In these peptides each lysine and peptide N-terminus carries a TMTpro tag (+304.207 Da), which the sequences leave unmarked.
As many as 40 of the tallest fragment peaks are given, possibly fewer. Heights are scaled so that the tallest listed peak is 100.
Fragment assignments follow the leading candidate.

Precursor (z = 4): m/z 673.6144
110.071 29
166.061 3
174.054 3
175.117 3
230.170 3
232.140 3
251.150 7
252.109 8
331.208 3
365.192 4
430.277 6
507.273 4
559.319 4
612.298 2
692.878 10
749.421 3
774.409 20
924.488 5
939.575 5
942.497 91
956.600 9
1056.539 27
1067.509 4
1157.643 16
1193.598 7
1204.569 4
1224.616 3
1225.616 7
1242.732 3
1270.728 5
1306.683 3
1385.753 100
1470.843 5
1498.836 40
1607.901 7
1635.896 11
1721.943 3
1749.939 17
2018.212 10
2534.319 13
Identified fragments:
y_1+ +R: 175.117
y_2+ +G: 232.140
y_3+ +V: 331.208
y_4+ +V: 430.277
y_5+ +E: 559.319
y_7+ +TN: 774.409
y_9+ +PA: 942.497
y_10+ +N: 1056.539
y_11+ +H: 1193.598
y_12+ +I: 1306.683
b_2+ +SD: 507.273
b_3+ +K: 939.575
b_4+ +W(diox): 1157.643
b_5+ +I: 1270.728
b_6+ +D: 1385.753
b_7+ +I: 1498.836
b_8+ +H: 1635.896
b_9+ +N: 1749.939
y_9-H2O+: 924.488
a_5+: 1242.732
a_7+: 1470.843
a_8+: 1607.901
a_9+: 1721.943
internal IH: 251.150
internal HN: 252.109
internal IHN: 365.192
internal PATNEV: 612.298
Imm-H: 110.071
Proposed sequence: SDKW(diox)IDIHNPATNEVVGR
How sure: 90%
Mods: dioxidation on W4
Formula: C105[13C]14H189N29[15N]4O37
Theoretical neutral mass: 2690.4273 Da
Precursor mass error: +0.4 ppm
Intensity explained: 86%
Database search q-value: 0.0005
Protein: Methylmalonate-semialdehyde/malonate-semialdehyde dehydrogenase [acylating], mitochondrial (Aldh6a1, Q9EQ20)
Protein positions: 53-70
Species: Mus musculus

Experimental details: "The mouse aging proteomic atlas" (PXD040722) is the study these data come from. Taxon: Mus musculus. Sample conditions: strain: C57BL/6J; genotype: wild type; mixed in run: ages 6, 15, 24 and 30 months. Proteins were subjected to digestion with trypsin. Recorded on Orbitrap Fusion Lumos.